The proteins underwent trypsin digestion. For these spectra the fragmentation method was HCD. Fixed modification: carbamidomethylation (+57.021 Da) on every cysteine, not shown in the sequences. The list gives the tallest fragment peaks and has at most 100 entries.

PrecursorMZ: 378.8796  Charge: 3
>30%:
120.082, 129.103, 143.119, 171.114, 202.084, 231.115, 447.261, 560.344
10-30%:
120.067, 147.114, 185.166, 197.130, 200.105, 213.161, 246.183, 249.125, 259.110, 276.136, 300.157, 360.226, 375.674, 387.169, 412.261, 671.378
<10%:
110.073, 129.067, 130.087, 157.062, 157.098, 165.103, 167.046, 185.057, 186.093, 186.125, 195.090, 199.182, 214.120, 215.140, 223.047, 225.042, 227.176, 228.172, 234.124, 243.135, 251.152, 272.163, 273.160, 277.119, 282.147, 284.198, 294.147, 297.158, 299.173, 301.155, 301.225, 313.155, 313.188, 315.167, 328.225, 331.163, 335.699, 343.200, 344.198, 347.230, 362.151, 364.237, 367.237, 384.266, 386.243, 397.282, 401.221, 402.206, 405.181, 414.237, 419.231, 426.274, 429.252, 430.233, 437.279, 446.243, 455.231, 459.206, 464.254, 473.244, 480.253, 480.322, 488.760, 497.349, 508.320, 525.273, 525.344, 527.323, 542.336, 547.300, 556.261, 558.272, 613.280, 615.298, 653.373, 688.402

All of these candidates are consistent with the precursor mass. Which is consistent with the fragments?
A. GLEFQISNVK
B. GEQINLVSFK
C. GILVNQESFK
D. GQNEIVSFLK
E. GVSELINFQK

A - GLEFQISNVK. Matches (b and y ions) = 8 for A, 1 for B, 3 for C, 1 for D and 3 for E.

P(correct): 99%
Annotated peaks: y1 147.114, y2 246.183, y3 360.226, y4 447.261, y5 560.344, y6 688.402, b2 171.114, b3 300.157, y1-H2O 129.103, y1-NH3 130.087, y2-H2O 228.172, y3-NH3 343.200, y4-H2O 429.252, y4-NH3 430.233, y5-H2O 542.336, y6-NH3 671.378, y6-H2O²⁺ 335.699, b3-H2O 282.147, a2 143.119, a3 272.163, int. NV-CO 186.125, int. SN 202.084, int. NV 214.120, int. LE-CO 215.140, int. LE 243.135, int. EF-CO 249.125, int. EF-H2O 259.110, int. FQ 276.136, int. EF 277.119, int. ISN-H2O 297.158, int. SNV 301.155, int. ISN 315.167, int. EFQ-H2O 387.169, int. EFQ 405.181, int. ISNV 414.237, imm F 120.082